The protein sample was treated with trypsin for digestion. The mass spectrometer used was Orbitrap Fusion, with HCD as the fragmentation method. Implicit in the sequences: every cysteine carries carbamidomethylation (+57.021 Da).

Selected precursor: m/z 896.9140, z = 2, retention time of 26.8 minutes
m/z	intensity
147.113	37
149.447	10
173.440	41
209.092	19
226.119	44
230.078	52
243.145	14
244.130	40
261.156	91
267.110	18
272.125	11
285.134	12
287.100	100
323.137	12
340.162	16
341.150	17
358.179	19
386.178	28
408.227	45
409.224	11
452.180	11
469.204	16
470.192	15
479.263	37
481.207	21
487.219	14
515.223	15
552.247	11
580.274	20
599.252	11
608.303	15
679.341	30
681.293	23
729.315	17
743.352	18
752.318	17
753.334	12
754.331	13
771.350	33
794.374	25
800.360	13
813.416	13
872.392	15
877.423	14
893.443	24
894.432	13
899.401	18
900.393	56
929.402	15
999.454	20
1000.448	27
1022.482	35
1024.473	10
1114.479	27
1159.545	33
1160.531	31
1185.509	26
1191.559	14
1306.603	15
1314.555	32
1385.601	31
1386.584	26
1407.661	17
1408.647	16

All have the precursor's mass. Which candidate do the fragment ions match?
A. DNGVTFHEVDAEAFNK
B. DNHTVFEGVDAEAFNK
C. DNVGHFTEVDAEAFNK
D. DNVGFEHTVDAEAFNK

A, DNGVTFHEVDAEAFNK. In terms of matched b and y ions, the counts are 23 for A, 15 for B, 18 for C and 16 for D.

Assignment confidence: almost certain
Fragment ions: {"147.113": "y1+", "230.078": "b2+", "243.145": "y2-H2O+", "244.130": "y2-NH3+", "261.156": "y2+", "267.110": "internal HE", "272.125": "internal AEA", "285.134": "internal FH", "287.100": "b3+", "408.227": "y3+", "469.204": "b5-H2O+", "470.192": "b5-NH3+", "479.263": "y4+", "481.207": "internal HEVD", "487.219": "b5+", "515.223": "internal TFHE", "580.274": "y10++", "608.303": "y5+", "679.341": "y6+", "743.352": "a7+", "753.334": "b7-H2O+", "754.331": "b7-NH3+", "771.350": "b7+", "794.374": "y7+", "872.392": "a8+", "893.443": "y8+", "900.393": "b8+", "999.454": "b9+", "1022.482": "y9+", "1114.479": "b10+", "1159.545": "y10+", "1185.509": "b11+", "1306.603": "y11+", "1314.555": "b12+", "1385.601": "b13+", "1407.661": "y12+"}